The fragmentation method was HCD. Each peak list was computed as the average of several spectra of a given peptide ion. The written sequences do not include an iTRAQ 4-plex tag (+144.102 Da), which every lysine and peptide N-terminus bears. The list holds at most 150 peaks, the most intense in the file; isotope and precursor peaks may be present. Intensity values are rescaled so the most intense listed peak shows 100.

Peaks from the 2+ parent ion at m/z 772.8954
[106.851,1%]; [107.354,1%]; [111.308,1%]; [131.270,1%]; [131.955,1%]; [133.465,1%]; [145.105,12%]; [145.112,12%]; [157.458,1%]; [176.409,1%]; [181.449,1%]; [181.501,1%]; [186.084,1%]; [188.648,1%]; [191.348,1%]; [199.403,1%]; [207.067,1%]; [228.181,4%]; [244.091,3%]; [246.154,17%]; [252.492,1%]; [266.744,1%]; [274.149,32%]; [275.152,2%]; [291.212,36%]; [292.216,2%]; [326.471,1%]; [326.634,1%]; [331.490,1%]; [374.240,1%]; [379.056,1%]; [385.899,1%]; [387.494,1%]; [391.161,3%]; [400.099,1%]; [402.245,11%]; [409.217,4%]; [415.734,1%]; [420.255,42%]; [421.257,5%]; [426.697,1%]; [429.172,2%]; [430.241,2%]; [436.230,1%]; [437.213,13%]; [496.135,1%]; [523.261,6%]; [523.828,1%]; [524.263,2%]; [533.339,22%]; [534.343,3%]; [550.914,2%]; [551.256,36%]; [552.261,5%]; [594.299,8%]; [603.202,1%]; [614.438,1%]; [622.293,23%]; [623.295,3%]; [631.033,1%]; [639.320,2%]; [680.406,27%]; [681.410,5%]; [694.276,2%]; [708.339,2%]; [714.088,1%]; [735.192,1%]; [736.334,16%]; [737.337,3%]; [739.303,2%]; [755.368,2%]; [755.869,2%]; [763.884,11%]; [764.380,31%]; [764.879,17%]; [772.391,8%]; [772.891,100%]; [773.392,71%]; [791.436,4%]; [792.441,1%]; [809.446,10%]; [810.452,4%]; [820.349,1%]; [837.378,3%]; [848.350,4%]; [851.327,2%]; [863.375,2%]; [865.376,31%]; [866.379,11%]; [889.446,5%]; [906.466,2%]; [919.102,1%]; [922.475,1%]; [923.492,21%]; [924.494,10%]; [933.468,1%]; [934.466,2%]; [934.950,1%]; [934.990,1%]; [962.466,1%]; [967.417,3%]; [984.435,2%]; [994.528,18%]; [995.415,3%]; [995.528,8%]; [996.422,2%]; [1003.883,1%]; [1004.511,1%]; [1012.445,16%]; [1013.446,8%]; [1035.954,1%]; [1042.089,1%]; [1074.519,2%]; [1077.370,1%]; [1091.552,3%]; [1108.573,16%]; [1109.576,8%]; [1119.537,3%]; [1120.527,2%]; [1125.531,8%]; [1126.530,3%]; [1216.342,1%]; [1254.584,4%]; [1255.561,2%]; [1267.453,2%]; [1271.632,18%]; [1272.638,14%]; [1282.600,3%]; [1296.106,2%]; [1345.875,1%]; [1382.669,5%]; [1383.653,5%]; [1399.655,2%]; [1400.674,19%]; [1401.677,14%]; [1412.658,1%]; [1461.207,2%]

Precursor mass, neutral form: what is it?
1543.776 Da. Working: subtract the proton mass 1.00728 from the m/z, then multiply by 2.

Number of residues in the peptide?
Number of residues: 10.

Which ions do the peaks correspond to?
145.112	intact tag
186.084	NA internal
244.091	NE internal
246.154	a1
274.149	b1
275.152	b1 M+1
291.212	y1
292.216	y1 M+1
391.161	NEF internal
402.245	y2-H2O
409.217	a2
420.255	y2
421.257	y2 M+1
429.172	NANE internal
437.213	b2
523.261	a3
524.263	a3 M+1
533.339	y3
534.343	y3 M+1
551.256	b3
552.261	b3 M+1
594.299	a4
622.293	b4
623.295	b4 M+1
680.406	y4
681.410	y4 M+1
708.339	a5
736.334	b5
737.337	b5 M+1
763.884	precursor-H2O²⁺
764.380	precursor-NH3²⁺
764.879	precursor-NH3²⁺ M+1
772.891	precursor²⁺
773.392	precursor²⁺ M+1
791.436	y5-H2O
792.441	y5-H2O M+1
809.446	y5
810.452	y5 M+1
837.378	a6
848.350	b6-NH3
865.376	b6
866.379	b6 M+1
906.466	y6-NH3
923.492	y6
924.494	y6 M+1
994.528	y7
995.415	b7-NH3
995.528	y7 M+1
996.422	b7-NH3 M+1
1012.445	b7
1013.446	b7 M+1
1091.552	y8-NH3
1108.573	y8
1109.576	y8 M+1
1125.531	b8
1126.530	b8 M+1
1271.632	y9
1272.638	y9 M+1

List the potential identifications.
EYNANEFIEK
Reliability: firm, 99%

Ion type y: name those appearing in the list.
y1, y2, y3, y4, y5, y6, y7, y8 and y9.

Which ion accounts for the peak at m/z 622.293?
The peak at m/z 622.293 belongs to b4, i.e. the first 4 residues (EYNA), charge 1+.

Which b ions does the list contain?
b1, b2, b3, b4, b5, b6, b7 and b8.